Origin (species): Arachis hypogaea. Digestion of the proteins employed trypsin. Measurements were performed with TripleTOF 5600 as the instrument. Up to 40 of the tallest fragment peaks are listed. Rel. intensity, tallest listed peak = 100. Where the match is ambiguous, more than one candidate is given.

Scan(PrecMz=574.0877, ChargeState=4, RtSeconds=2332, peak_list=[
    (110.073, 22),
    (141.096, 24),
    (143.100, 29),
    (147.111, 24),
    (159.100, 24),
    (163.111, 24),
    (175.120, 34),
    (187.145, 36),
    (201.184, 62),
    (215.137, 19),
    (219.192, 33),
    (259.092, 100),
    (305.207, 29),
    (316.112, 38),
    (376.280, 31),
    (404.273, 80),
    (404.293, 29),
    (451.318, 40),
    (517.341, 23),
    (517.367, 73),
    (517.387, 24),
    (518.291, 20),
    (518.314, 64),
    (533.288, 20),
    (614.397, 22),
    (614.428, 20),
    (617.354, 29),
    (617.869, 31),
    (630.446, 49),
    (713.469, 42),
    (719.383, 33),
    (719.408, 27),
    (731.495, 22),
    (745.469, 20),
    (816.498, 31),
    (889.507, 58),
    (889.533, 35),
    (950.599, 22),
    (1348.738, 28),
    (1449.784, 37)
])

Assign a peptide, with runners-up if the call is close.
- [iTRAQ8plex]-VLLTLTDGPEK[iTRAQ8plex]PFVR (0.99)

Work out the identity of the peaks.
{"b1": 404.273, "b2": 517.367, "y4": 518.314, "b3": 630.446, "b4-18": 713.469, "y10": 1449.784, "y1": 175.120, "a1": 376.280, "intact tag": 305.207, "y8^2": 617.354, "y9": 1348.738, "b4": 731.495, "y5": 950.599}

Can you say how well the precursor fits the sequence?
The m/z calculates to 574.0989, so the error is -19.6 ppm.

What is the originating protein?
glutamate--tRNA ligase (Ahy_A09g045063, A0A445BLF5), residues 1123 to 1137; number of other genes with the same peptide: 1.

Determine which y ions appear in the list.
y1, y4, y5, y8, y9 and y10.

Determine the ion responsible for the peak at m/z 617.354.
m/z: 617.354 | Ion: y8^2 | Description: the last 8 residues (GPEKPFVR), charge 2+